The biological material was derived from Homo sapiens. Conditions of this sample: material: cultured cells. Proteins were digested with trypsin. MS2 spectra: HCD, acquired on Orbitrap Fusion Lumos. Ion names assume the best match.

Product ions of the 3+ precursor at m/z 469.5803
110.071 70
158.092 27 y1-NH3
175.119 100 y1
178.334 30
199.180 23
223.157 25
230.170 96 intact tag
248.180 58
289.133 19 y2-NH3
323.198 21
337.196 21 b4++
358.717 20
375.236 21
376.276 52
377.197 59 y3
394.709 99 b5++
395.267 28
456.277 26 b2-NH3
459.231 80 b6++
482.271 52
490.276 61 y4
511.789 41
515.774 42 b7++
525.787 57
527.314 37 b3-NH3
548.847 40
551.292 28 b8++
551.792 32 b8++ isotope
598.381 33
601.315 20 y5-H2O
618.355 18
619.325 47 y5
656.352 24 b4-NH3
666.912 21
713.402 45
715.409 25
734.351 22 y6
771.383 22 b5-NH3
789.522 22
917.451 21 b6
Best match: (tmt)-RSAEDELAMR, 99%
PTMs: a TMT 6/10/11-plex tag on the N-terminus; Molecular formula: C54[13C]4H100N17[15N]O20S; Calculated mass: 1405.7187 Da; Bond coverage: 6 of 9; From protein: Exosome complex component RRP4 (EXOSC2, Q13868); Organism: Homo sapiens; Observed mass: 1405.719 Da